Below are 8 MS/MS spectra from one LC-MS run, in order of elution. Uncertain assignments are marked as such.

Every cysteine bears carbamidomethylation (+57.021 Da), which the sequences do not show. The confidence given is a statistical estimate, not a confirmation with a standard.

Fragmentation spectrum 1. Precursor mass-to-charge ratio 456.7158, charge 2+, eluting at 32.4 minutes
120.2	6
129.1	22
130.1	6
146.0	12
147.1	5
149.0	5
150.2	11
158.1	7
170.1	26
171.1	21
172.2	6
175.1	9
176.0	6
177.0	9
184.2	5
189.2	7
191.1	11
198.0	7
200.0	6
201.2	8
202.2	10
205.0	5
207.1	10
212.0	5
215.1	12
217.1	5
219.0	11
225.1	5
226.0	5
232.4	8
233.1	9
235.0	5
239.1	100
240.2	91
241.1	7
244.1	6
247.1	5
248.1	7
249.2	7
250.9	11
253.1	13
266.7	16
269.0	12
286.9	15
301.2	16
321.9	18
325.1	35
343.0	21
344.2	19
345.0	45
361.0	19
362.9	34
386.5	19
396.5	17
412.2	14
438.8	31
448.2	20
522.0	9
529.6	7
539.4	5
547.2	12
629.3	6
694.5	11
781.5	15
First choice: MSFVESGR - 0.90
Calculated monoisotopic mass: 911.4171 Da
Precursor error: -0.1 ppm
Intensity explained: 15%
Taxon: Fusarium oxysporum
Peak identities: imm. F at 120.2, y1-NH3 at 158.1, y1 at 175.1, a2 at 191.1, b2-H2O at 201.2, y2-NH3 at 215.1, b2 at 219.0, y3-H2O at 301.2, y4 at 448.2, y5 at 547.2, y6 at 694.5, y7 at 781.5

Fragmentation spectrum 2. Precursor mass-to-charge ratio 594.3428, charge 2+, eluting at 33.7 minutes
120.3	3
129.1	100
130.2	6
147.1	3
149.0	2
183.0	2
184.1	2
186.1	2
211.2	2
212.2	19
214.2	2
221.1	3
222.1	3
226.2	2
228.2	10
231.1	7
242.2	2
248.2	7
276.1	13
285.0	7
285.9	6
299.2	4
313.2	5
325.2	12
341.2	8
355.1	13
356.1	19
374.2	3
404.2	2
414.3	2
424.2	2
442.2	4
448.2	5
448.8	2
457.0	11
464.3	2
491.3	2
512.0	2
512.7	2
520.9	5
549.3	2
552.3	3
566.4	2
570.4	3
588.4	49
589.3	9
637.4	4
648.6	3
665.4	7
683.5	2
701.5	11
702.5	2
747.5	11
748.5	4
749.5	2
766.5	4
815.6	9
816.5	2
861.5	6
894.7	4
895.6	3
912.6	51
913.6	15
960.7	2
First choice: FKPNLPSGVTK - 0.99
Calculated monoisotopic mass: 1186.6710 Da
Precursor error: +0.0 ppm
Intensity explained: 62%
Taxon: Fusarium oxysporum
Peak identities: y1-H2O at 129.1, y1 at 147.1, y2-NH3 at 231.1, b2 at 276.1, b3-NH3 at 356.1, y4 at 404.2, y9++ at 457.0, y5 at 491.3, y10++ at 520.9, y6-H2O at 570.4, y6 at 588.4, y6 iso1 at 589.3, y7-H2O at 683.5, y7 at 701.5, y7 iso1 at 702.5, b7-H2O at 766.5, y8 at 815.6, y8 iso1 at 816.5, y9-H2O at 894.7, y9 at 912.6, y9 iso1 at 913.6

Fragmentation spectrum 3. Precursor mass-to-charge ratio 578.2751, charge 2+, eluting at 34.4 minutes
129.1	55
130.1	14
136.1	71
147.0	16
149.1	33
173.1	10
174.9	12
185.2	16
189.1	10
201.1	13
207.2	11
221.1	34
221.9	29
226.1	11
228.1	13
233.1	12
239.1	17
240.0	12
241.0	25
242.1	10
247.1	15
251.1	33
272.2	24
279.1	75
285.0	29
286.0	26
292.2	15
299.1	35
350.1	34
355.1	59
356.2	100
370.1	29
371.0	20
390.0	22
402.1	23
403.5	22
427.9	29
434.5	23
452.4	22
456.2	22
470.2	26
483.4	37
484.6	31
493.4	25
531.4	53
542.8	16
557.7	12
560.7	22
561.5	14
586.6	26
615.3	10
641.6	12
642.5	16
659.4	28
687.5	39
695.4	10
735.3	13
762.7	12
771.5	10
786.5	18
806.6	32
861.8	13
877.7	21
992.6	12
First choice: YDAFQGTTPR - 0.98
Calculated monoisotopic mass: 1154.5356 Da
Precursor error: +0.0 ppm
Intensity explained: 21%
Taxon: Fusarium oxysporum
Peak identities: a2 at 251.1, y2 at 272.2, b2 at 279.1, b3 at 350.1, y4-H2O at 456.2, y5 at 531.4, y6 at 659.4, y7 at 806.6, y8 at 877.7, y9 at 992.6

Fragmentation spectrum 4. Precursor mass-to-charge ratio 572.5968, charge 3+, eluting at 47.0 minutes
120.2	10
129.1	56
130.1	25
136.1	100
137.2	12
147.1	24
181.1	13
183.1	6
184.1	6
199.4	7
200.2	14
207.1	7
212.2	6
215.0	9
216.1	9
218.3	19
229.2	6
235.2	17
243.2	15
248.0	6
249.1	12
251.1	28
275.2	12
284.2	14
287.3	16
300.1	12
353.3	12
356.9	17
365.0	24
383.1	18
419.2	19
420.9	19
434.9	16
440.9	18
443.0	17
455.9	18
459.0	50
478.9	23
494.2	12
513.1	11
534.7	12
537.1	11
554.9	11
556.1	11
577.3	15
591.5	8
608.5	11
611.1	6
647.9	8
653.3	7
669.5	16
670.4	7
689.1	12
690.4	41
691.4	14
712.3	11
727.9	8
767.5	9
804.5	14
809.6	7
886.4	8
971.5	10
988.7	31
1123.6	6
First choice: no reliable match

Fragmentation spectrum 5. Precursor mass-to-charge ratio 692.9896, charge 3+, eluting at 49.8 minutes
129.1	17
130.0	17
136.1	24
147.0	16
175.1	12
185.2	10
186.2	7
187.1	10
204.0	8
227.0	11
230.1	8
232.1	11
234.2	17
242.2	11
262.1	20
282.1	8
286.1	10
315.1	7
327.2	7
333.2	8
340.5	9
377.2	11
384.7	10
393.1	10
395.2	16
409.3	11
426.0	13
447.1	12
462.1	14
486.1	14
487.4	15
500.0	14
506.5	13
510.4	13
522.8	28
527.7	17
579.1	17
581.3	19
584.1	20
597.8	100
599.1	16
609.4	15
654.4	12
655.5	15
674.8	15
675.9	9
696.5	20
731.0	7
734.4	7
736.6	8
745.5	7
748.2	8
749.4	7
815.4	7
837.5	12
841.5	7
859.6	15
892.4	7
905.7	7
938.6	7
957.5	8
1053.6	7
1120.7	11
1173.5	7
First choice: TCDPNKGLASSSYSVDFTK - 0.99
Calculated monoisotopic mass: 2075.9470 Da
Precursor error: -0.0 ppm
Intensity explained: 30%
Taxon: Fusarium oxysporum
Peak identities: y1-H2O at 129.1, imm. Y at 136.1, y1 at 147.0, a2 at 234.2, b2 at 262.1, b3 at 377.2, y3 at 395.2, y4 at 510.4, b10++ at 522.8, y5 at 609.4, y6 at 696.5, y14-H2O++ at 736.6, y7-H2O at 841.5, y7 at 859.6, b9 at 957.5, y10 at 1120.7, y11-H2O at 1173.5

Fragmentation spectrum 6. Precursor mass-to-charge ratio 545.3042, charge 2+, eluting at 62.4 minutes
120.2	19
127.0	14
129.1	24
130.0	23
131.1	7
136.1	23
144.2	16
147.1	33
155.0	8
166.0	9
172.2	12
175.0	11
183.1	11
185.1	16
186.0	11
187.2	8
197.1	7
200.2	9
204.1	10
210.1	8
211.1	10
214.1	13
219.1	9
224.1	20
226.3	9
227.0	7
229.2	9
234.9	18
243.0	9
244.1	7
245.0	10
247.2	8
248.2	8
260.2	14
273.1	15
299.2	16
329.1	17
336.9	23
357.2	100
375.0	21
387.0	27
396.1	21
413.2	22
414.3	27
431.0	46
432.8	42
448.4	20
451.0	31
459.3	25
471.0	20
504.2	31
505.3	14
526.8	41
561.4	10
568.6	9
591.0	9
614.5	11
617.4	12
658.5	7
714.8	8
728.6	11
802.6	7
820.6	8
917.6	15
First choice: GRM(ox)SGNLLPK as its M+1 isotope - 0.30; alternatively ERANGTVSKK - 0.15
Peak identities for the first candidate: y1-H2O at 129.1, y1 at 147.1, b2-NH3 at 197.1, b2 at 214.1, y3 at 357.2, b4-NH3 at 431.0

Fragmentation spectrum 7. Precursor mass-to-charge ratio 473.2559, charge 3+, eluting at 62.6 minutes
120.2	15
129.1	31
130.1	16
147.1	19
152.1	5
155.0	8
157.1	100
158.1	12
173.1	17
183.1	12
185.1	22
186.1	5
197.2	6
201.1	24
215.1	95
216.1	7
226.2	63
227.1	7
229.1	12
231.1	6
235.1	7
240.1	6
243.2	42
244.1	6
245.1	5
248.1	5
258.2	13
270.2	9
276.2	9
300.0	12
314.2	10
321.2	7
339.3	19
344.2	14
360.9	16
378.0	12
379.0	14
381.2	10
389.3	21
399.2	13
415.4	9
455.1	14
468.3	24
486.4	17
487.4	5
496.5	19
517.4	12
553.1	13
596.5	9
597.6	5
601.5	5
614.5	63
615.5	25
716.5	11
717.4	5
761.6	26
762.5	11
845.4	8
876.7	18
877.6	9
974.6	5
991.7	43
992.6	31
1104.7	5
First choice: LEAIDDFPKLEK - 0.99
Calculated monoisotopic mass: 1416.7500 Da
Precursor error: -2.9 ppm
Intensity explained: 49%
Peak identities: imm. F at 120.2, y1-H2O at 129.1, y1 at 147.1, a2 at 215.1, b2 at 243.2, y2-H2O at 258.2, y2 at 276.2, b3 at 314.2, y6++ at 381.2, y3 at 389.3, y8++ at 496.5, y4 at 517.4, y9++ at 553.1, y5-H2O at 596.5, y5 at 614.5, y5 iso1 at 615.5, y6 at 761.6, y6 iso1 at 762.5, y7 at 876.7, y7 iso1 at 877.6, y8-NH3 at 974.6, y8 at 991.7, y8 iso1 at 992.6, y9 at 1104.7

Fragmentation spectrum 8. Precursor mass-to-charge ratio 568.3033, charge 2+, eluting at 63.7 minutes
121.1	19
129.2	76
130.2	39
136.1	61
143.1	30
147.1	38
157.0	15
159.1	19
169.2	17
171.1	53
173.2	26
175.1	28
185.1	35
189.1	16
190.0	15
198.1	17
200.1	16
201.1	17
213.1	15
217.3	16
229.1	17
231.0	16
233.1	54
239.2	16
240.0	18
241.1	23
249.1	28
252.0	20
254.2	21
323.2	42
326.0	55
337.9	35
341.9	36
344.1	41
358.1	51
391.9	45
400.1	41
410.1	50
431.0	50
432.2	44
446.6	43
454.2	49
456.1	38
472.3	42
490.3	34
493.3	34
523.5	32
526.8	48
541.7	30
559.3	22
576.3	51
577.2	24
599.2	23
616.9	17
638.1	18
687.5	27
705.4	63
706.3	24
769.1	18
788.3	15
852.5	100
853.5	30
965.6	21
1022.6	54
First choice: IGIFESDNLK - 0.95
Calculated monoisotopic mass: 1134.5921 Da
Precursor error: -0.0 ppm
Intensity explained: 27%
Taxon: Fusarium oxysporum
Peak identities: y1-H2O at 129.2, a2 at 143.1, y1 at 147.1, b2 at 171.1, y5 at 576.3, y5 iso1 at 577.2, y6 at 705.4, y6 iso1 at 706.3, y7 at 852.5, y7 iso1 at 853.5, y8 at 965.6, y9 at 1022.6

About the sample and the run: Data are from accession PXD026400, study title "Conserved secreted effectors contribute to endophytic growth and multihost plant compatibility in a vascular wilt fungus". organism=Fusarium oxysporum f. sp. lycopersici 4287. Sample details: strain: 4287; extract: secreted proteins, 3 kDa cutoff concentrate, in-gel trypsin digest. Protease used: trypsin. Mass spectrometer: LTQ Orbitrap Elite. Expect fragment mass errors of up to 0.5 m/z.